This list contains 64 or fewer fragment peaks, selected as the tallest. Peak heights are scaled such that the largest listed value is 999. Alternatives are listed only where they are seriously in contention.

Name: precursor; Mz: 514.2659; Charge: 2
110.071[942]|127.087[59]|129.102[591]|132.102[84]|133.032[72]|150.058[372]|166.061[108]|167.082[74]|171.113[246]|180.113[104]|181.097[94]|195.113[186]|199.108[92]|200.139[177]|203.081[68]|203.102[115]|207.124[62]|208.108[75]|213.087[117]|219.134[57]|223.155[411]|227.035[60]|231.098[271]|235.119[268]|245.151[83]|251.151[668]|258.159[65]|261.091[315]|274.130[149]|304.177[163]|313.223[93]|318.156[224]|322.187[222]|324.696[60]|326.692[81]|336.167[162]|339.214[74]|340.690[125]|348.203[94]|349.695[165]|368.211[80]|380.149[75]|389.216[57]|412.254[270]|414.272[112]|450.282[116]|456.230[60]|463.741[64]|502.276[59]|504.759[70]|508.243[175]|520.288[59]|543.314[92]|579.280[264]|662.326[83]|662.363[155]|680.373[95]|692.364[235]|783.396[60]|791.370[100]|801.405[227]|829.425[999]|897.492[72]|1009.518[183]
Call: TPHLAKTEM
Probability correct: 0.99
PTMs: none
Elemental formula: C44H74N12O14S
Calculated monoisotopic mass: 1026.5168 Da
Matched intensity: 45%
Cleavages seen: 7 of 8
Source protein: Transcriptional regulator ERG (ERG, P11308)
Location: 25-33
Precursor neutral mass: 1026.517 Da
Order not shown by the fragments: T7-E8
Fragment annotation: 110.071 = imm(H), 150.058 = y1, 171.113 = a2, 181.097 = b2-H2O, 199.108 = b2, 261.091 = y2-H2O, 313.223 = internal LAK, 318.156 = b3-H2O, 322.187 = internal HLA, 324.696 = b6 2+, 336.167 = b3, 348.203 = internal PHL, 380.149 = y3, 414.272 = internal LAKT, 450.282 = internal HLAK, 463.741 = y8 2+, 502.276 = b5-H2O, 508.243 = y4, 520.288 = b5, 579.280 = y5, 692.364 = y6, 829.425 = y7

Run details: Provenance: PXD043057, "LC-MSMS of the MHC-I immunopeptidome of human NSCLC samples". Derived from Homo sapiens. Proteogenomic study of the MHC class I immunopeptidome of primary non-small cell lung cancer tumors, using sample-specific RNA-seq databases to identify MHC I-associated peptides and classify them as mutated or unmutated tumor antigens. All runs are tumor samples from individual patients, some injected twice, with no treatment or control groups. Conditions of this sample: material: lung tumor tissue; clinical group: non-small cell lung carcinoma; extract: MHC class I immunoprecipitation (W6/32), eluted peptides. Digestion protocol: none (no protease). Spectrometer: orbitrap.